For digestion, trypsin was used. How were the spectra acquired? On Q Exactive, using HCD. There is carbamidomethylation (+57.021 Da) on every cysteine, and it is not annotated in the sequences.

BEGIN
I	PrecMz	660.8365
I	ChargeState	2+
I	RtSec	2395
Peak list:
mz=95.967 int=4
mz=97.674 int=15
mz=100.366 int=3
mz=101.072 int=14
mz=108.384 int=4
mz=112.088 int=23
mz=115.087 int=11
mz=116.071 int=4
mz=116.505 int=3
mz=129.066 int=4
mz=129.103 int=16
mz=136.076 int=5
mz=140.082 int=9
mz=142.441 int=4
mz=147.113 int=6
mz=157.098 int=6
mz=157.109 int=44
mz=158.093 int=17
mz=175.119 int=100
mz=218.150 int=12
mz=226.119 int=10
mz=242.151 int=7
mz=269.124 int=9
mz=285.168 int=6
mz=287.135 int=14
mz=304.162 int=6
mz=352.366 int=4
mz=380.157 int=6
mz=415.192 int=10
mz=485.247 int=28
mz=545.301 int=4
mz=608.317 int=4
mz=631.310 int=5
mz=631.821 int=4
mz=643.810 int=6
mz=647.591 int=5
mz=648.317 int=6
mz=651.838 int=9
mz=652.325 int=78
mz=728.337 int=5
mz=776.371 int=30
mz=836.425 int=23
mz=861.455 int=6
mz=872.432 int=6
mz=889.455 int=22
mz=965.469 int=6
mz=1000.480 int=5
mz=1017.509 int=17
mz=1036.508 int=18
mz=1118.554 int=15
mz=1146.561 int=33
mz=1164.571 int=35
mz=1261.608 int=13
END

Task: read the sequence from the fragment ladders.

The 2+ precursor at m/z 660.8365 corresponds to a neutral mass of 1319.658 Da.

y fragments, read from the C-terminus, starting with one water and one proton (19.018):
y1 175.119: +156.101 = R
y2 304.162: +129.043 = E
y4 545.301: +241.139 = a gap consistent with L/I + Q
y6 836.425: +291.124 = a gap consistent with Q + Y
y7 965.469: +129.044 = E
y8 1036.508: +71.039 = A
y9 1164.571: +128.063 = Q
Step from the last y ion to MH+: 156.09 = R

b ions: N-terminus first, starting mass one proton (1.007):
b2 285.168: +284.161 = a gap consistent with Q + R
b4 485.247: +200.079 = a gap consistent with A + E
b5 648.317: +163.070 = Y
b6 776.371: +128.054 = Q
b7 889.455: +113.084 = L/I
b8 1017.509: +128.054 = Q
b9 1146.561: +129.052 = E
End of the b ladder to MH+ - H2O: 156.09 = R

The match is the peptide RQAEYQLQER. Its calculated mass is 1319.658 Da. Telling L from I takes more than these masses.

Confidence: confident
Annotated peaks:
175.119	y1 +R
304.162	y2 +E
545.301	y4 +LQ
836.425	y6 +YQ
965.469	y7 +E
1036.508	y8 +A
1164.571	y9 +Q
285.168	b2 +RQ
485.247	b4 +AE
648.317	b5 +Y
776.371	b6 +Q
889.455	b7 +L
1017.509	b8 +Q
1146.561	b9 +E
157.109	y1-H2O
158.093	y1-NH3
287.135	y2-NH3
415.192	y3-NH3
872.432	b7-NH3
1000.480	b8-NH3
861.455	a7
1118.554	a9
651.838	parent-H2O 2+
652.325	parent-NH3 2+
242.151	int(QL)
101.072	immonium Q
112.088	immonium R-NH3
136.076	immonium Y